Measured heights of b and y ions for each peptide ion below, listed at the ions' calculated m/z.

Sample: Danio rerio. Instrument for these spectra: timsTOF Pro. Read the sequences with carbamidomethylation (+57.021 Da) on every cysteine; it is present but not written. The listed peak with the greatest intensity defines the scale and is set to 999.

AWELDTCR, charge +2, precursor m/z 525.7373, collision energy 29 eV
258.124 597 b2
387.166 999 b3
436.197 139 y3
551.224 444 y4
664.308 583 y5
793.351 694 y6

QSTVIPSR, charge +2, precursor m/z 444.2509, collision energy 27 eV
216.098 123 b2
262.151 123 y2
317.146 233 b3
359.204 999 y3
472.288 484 y4
571.356 211 y5
672.404 260 y6
713.383 95 b7
759.436 61 y7

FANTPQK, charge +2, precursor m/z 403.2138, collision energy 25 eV
219.113 999 b2
275.171 486 y2
372.224 592 y3
434.203 118 b4
473.272 197 y4
531.256 118 b5
587.315 894 y5
658.352 276 y6

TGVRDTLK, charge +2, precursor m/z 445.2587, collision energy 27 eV
260.197 435 y2
361.245 247 y3
414.246 552 b4
476.271 517 y4
529.273 353 b5
630.321 858 b6
632.373 270 y5
731.441 259 y6
743.405 999 b7
788.462 494 y7

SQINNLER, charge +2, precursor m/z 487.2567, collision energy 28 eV
216.098 402 b2
304.162 264 y2
417.246 312 y3
531.289 243 y4
645.331 999 y5
758.416 860 y6
799.394 236 b7

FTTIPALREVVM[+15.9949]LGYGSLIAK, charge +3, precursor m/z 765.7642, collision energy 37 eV
218.150 358 y2
249.123 247 b2
331.234 275 y3
350.171 522 b3
444.318 211 y4
463.255 605 b4
531.350 339 y5
534.792 275 y10^2
588.372 192 y6
631.345 192 b6
633.860 82 y12^2
687.876 174 b12^2
744.429 101 b7
751.435 220 y7
776.432 321 y14^2
808.456 541 y8
868.492 284 y16^2
900.530 82 b8
917.019 999 y17^2
921.540 541 y9
973.561 238 y18^2
1024.085 467 y19^2
1068.576 92 y10
1074.609 312 y20^2
1075.090 348 b20^2

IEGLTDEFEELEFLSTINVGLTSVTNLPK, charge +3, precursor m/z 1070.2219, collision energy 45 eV
244.166 637 y2
300.155 672 b3
357.250 362 y3
413.239 999 b4
471.293 371 y4
514.287 380 b5
515.301 310 y10^2
572.340 327 y5
621.856 212 y12^2
629.314 318 b6
671.409 88 y6
758.357 716 b7
758.441 575 y7
772.438 97 y15^2
859.488 300 y8
902.514 203 y17^2
905.425 407 b8
972.572 106 y9
1029.594 318 y10
1034.468 212 b9
1128.662 283 y11
1242.705 230 y12
1276.594 97 b11
1355.789 177 y13
1405.637 88 b12

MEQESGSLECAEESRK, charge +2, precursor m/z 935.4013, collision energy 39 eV
261.090 388 b2
303.214 134 y2
389.149 775 b3
390.246 999 y3
518.192 313 b4
519.289 298 y4
605.224 850 b5
648.331 179 y5
662.245 283 b6
719.368 939 y6
749.277 164 b7
862.361 597 b8
879.399 760 y7
991.404 447 b9
1008.441 134 y8
1121.526 597 y9
1208.558 552 y10
1265.579 641 y11
1480.557 134 b13
1481.654 164 y13

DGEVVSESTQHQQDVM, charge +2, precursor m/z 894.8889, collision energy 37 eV
302.098 495 b3
401.167 999 b4
492.212 195 y4
500.235 617 b5
587.267 341 b6
620.271 617 y5
716.310 203 b7
757.330 430 y6
803.342 89 b8
885.388 609 y7
904.389 300 b9
986.436 89 y8
1073.468 617 y9
1169.507 171 b11
1202.511 455 y10
1289.543 73 y11
1297.566 284 b12
1388.611 252 y12

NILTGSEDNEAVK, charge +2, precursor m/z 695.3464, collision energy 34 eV
228.134 637 b2
246.181 637 y2
317.218 599 y3
341.218 999 b3
442.266 500 b4
446.261 375 y4
560.304 387 y5
586.320 337 b6
675.331 674 y6
715.362 599 b7
804.373 637 y7
891.405 287 y8
944.432 787 b9
948.427 537 y9
1049.475 637 y10
1162.559 112 y11

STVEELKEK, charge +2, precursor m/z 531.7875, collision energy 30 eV
276.155 190 y2
404.250 442 y3
417.198 272 b4
517.334 999 y4
546.241 143 b5
646.377 347 y5
659.325 285 b6
775.420 333 y6
787.420 190 b7
874.488 503 y7
916.462 68 b8

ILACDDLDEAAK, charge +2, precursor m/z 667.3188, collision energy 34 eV
227.175 739 b2
289.187 541 y3
298.213 208 b3
418.230 281 y4
458.243 114 b4
533.257 468 y5
573.270 562 b5
646.341 437 y6
688.297 437 b6
761.368 999 y7
876.395 687 y8
1036.425 416 y9
1045.451 104 b9
1107.462 583 y10
1116.488 239 b10
1220.546 219 y11